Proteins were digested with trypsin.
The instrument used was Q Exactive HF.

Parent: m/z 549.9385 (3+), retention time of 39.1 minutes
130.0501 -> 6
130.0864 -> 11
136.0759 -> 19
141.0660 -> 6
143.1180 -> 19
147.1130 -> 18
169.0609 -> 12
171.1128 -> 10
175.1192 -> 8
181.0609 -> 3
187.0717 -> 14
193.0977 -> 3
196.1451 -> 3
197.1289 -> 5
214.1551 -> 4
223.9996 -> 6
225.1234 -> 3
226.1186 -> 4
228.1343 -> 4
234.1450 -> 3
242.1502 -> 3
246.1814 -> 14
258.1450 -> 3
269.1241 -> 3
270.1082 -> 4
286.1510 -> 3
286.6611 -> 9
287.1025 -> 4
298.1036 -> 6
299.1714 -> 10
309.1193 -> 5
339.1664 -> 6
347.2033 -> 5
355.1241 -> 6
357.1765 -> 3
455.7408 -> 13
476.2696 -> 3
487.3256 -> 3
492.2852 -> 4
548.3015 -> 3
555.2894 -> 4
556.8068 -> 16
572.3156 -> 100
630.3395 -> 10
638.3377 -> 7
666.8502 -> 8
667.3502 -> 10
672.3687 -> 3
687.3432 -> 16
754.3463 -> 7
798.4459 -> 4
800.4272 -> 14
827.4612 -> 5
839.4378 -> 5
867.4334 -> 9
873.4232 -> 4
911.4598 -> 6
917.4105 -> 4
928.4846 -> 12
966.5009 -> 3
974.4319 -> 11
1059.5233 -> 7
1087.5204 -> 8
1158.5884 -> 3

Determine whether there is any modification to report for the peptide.
No.

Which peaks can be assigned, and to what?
{"147.1130": "y1", "246.1814": "y2", "487.3256": "y5", "827.4612": "y8", "492.2852": "y9++", "556.8068": "y10++", "638.3377": "y11++", "666.8502": "y12++", "187.0717": "b2", "130.0864": "y1-NH3", "169.0609": "b2-H2O", "298.1036": "b3-H2O", "355.1241": "b4-H2O", "242.1502": "int GAI", "136.0759": "immonium Y", "667.3502": "y12++ M+1"}

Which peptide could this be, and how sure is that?
EGEGYERPNEGAIVK
Probability correct: 0.99
Likely interfering peptide: AVQLDPQTAR [z=2] - b2 171.1128, y1 175.1192, b3 299.1714, y3 347.2033, y5 572.3156, y6 687.3432, y7 800.4272, y8 928.4846